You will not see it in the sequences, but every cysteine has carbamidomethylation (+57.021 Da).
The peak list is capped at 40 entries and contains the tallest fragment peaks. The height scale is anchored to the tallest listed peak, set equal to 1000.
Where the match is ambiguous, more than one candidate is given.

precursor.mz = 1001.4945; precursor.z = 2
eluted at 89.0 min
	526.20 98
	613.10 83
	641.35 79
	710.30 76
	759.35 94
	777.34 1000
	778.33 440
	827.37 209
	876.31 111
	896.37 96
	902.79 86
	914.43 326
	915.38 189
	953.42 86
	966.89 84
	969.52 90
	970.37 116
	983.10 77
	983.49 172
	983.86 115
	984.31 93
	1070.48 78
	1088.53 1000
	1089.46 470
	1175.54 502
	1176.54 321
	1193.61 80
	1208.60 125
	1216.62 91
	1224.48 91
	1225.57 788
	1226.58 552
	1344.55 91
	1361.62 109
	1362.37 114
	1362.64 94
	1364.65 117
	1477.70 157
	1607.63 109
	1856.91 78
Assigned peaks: y7 (777.34); y8 +V (876.31); y10 +PD (1088.53); y11 +S (1175.54); y12 +W (1361.62); y16²⁺ (902.79); b5 (526.20); b6 +D (641.35); b7 +W (827.37); b8 +S (914.43); b11 +PDV (1225.57); b15 (1607.63); y7-H2O (759.35); y10-H2O (1070.48); y12-NH3 (1344.55); b8-H2O (896.37); a9 (983.49); y7+i (778.33); b8+i (915.38); y10+i (1089.46); y11+i (1176.54); b11+i (1226.58)
Candidate: VVEVVDWSPDVPADVM[+15.9949]TK
Confidence: 0.90
Could also be: n/a
Mass error: -1.0 ppm; Explained intensity: 80%; Bonds covered: 8 of 17; Observed mass: 2000.974 Da; Stretches of unproven order: E3-V5, P9-D10, P12-V15, M16-K18

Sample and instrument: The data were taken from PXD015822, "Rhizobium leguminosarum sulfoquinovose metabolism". Sample origin: Rhizobium cf. leguminosarum. The sample: material: whole cell lysate; treatment: sulfoquinovose. Digest: trypsin. Peptides were fragmented with CID and the spectra were recorded on LTQ Orbitrap Elite. Fragment tolerance: 0.5 m/z.